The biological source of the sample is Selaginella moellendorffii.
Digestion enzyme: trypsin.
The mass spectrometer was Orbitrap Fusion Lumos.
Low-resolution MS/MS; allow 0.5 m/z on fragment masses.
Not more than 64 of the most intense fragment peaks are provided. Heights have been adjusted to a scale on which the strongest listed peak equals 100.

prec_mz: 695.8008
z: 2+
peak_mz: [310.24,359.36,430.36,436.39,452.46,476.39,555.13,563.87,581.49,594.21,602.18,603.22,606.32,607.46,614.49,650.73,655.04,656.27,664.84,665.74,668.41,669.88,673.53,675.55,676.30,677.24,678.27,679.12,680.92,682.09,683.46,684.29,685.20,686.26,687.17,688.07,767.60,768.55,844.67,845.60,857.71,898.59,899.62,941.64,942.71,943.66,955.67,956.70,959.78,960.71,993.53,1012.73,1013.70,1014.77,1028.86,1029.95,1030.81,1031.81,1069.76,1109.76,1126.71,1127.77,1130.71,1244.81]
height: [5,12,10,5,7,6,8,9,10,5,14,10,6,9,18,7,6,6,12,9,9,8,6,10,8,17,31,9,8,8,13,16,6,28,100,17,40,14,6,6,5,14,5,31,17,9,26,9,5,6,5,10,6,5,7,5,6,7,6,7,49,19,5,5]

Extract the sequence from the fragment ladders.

With a charge of 2+, the precursor at m/z 695.8008 amounts to 1389.587 Da as a neutral molecule.

The y ladder begins at 19.018 (water plus a proton) and is read from the C-terminus:
y2 310.24: +291.22 = possibly K/Q + Y (order not shown)
y4 452.46: +142.22 = a gap consistent with A + A
y5 581.49: +129.03 = E
y? 767.60: +186.11 = possibly W, or A + D, or E + G, or S + V (order not shown)
y? 898.59: +130.99 = M
y? 955.67: +57.08 = G
y? 1069.76: +114.09 = N
y? 1126.71: +56.95 = G
Last y ion to MH+: 263.88 = possibly T + Y (order not shown)

b ions, from the N-terminus, starting at a proton (1.007):
b? 436.39: +435.38 = a stretch of undetermined residues
b? 1244.81: +808.42 = a stretch of undetermined residues
End of the b ladder to MH+ - H2O: 127.77 = K/Q

Given the precursor mass, the b ion at 1244.81 and the y ion at 310.24 break bonds that are 163.45 apart: Y

Result: [263.88 Da]GNGM[186.11 Da]E[142.22 Da]Y(K/Q), incomplete where a mass is shown.

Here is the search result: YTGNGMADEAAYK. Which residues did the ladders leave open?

The gap of 263.88 is YT, calculated 264.111.
The gap of 186.11 is AD, calculated 186.064.
The gap of 142.22 is AA, calculated 142.074.
Calculated mass 1389.587 Da; observed 1389.587 Da.

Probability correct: 0.99
What each peak is: 687.17 [p-H2O++] | 1126.71 [y11] | 767.60 [y7] | 955.67 [y9] | 1127.77 [y11 iso1] | 614.49 [y12++] | 768.55 [y7 iso1] | 898.59 [y8] | 581.49 [y5] | 607.46 [b6-NH3] | 956.70 [y9 iso1] | 563.87 [y11++] | 452.46 [y4] | 476.39 [b5-NH3] | 1069.76 [y10] | 1244.81 [b12] | 993.53 [b10-NH3] | 436.39 [b4] | 310.24 [y2] | 899.62 [y8 iso1]